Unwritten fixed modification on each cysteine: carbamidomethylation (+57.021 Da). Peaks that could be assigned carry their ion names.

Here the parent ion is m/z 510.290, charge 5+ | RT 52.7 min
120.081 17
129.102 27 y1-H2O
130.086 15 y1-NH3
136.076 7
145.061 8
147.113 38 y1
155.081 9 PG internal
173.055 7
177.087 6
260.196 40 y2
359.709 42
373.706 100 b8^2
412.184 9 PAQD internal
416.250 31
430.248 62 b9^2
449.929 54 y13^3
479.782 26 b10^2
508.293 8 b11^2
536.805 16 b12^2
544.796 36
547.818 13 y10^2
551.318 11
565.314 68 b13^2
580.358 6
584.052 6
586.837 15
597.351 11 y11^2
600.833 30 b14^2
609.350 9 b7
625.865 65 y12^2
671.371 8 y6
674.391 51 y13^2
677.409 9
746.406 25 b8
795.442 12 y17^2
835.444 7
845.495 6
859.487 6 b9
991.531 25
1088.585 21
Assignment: PIRAGGGHLVGGGAPGVVRPAPAQDIK
ID confidence: 0.99
Could also be: none close
Calculated monoisotopic mass: 2546.4194 Da
Protein: Kinesin-like protein (LOC113504608, A0A7E5WR31)
Taxon: Trichoplusia ni
Residues the ladder does not order: P1-G7, V18-A21, P22-D25

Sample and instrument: Organism: Trichoplusia ni. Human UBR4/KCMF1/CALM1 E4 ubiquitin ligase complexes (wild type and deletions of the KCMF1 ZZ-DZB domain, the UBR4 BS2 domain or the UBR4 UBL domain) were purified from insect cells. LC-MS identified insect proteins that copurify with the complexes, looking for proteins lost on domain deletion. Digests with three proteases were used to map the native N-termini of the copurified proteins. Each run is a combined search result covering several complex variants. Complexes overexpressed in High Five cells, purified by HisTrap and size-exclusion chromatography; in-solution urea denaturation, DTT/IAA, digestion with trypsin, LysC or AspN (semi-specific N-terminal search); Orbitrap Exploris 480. Conditions of this sample: strain: High Five cells; material: purified recombinant human UBR4/KCMF1/CALM1 complex with copurified insect proteins; extract: HisTrap affinity and size-exclusion purification. Proteins were digested with trypsin. Fragmentation by HCD; spectra measured on Orbitrap Exploris 480.